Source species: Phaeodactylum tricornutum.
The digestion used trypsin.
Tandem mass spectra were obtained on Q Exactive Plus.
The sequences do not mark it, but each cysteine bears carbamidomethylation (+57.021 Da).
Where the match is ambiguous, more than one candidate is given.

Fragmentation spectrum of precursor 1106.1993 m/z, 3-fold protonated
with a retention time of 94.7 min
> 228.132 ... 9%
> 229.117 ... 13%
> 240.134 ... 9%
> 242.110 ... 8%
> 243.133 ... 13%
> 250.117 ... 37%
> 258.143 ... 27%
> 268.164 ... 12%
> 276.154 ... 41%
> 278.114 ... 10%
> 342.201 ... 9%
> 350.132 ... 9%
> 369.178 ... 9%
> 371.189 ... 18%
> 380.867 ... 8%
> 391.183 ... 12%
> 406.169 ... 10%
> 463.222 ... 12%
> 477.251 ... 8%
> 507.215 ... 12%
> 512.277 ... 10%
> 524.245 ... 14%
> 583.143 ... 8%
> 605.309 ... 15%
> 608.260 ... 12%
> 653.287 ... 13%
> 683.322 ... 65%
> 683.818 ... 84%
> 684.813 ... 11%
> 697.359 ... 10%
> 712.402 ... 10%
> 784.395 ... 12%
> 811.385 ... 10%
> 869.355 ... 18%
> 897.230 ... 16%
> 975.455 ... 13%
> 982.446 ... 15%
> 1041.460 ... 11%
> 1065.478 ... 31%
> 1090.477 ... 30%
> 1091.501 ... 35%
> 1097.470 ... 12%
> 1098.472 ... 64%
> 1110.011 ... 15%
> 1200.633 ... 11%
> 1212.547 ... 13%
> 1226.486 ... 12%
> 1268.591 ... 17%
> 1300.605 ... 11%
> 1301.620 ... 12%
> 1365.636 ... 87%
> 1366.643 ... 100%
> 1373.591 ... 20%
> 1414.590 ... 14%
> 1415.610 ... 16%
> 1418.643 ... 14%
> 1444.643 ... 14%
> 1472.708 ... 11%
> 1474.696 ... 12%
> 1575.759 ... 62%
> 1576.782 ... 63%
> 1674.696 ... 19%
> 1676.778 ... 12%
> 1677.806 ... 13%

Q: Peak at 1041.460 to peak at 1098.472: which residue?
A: The gap is 57.012, which matches glycine (G), residue mass 57.021.

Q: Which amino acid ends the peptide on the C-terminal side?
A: K, lysine.

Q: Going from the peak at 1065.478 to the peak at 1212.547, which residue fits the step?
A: The difference is 147.069, which corresponds to phenylalanine (F), residue mass 147.068.

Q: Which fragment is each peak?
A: {"y2": 276.15, "y3": 391.18, "y5": 605.31, "y8": 1041.46, "y9": 1098.47, "y11": 1268.59, "y12": 1365.64, "y12++": 683.32, "y14": 1575.76, "b2": 278.11, "b3": 406.17, "b4": 507.22, "b9": 1065.48, "b10": 1212.55, "b12": 1414.59, "y2-H2O": 258.14, "a2": 250.12, "internal GIG": 228.13, "internal LPG": 268.16, "internal DIL": 342.20, "internal FSD": 350.13, "internal LFSD": 463.22, "y12++ isotope": 683.82, "y12 isotope": 1366.64}

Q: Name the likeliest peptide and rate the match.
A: NYQTDGCILFSDILTPLPGIGCEFTIDEK
Confidence: 99%

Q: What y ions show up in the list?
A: y2, y3, y5, y8, y9, y11, y12 and y14.

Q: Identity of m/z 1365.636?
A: The ion y12 accounts for m/z 1365.636: the last 12 residues (PGIGCEFTIDEK), charge 1+.

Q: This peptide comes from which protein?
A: Uroporphyrinogen decarboxylase (URO-D) domain-containing protein (PTTT1_LOCUS46382, A0A8J9SEX5), residues 118 to 146.